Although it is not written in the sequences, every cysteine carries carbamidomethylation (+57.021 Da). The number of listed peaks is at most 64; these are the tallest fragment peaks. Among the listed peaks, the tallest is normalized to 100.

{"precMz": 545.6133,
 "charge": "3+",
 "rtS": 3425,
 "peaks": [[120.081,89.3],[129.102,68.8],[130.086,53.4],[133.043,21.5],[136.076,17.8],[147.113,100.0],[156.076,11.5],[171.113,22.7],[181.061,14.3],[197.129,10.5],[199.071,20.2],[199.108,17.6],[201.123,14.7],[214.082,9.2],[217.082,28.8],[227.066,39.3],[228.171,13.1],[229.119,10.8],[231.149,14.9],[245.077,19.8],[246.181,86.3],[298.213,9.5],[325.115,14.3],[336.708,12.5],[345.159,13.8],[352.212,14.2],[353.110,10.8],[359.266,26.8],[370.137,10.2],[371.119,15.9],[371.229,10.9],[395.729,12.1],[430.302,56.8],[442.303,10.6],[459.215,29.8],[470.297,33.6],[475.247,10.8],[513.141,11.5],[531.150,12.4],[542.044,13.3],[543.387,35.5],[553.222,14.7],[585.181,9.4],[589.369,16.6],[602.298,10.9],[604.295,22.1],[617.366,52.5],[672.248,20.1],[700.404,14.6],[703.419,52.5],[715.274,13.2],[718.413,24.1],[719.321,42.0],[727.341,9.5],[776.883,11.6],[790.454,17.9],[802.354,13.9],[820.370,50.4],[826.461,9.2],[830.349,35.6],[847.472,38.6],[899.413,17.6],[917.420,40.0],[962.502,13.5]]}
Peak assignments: y1 +K 147.11 | y2 +V 246.18 | y4 +ND 475.25 | y5 +E 604.30 | y6 +D 719.32 | y7 +T 820.37 | y8 +P 917.42 | y8++ 459.22 | b3 +KLE 371.23 | b4 +V 470.30 | b5 +F 617.37 | b6 +T 718.41 | y1-H2O 129.10 | y1-NH3 130.09 | y2-H2O 228.17 | y7-H2O 802.35 | y8-H2O 899.41 | b6-H2O 700.40 | a4 442.30 | a5 589.37 | int. TP-CO 171.11 | int. TD-H2O 199.07 | int. TP 199.11 | int. EV-CO 201.12 | int. TD 217.08 | int. DE-H2O 227.07 | int. EV 229.12 | int. DE 245.08 | int. PTDEND 672.25 | imm(F) 120.08
ID: KLEVFTPTDENDVK, 99%
Modified residues: none
Chemical formula: C72H115N17O26
Theoretical neutral mass: 1633.8199 Da
Precursor error: -1.1 ppm
Cleavages seen: 10 of 13
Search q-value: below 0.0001
Order not fixed by the main ion series: K1-E3, N11-D12

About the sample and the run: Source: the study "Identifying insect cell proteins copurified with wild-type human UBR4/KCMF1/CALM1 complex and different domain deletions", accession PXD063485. Species of origin: Trichoplusia ni. Protein digestion was performed with trypsin. The mass spectrometer used was Orbitrap Exploris 480, with HCD as the fragmentation method.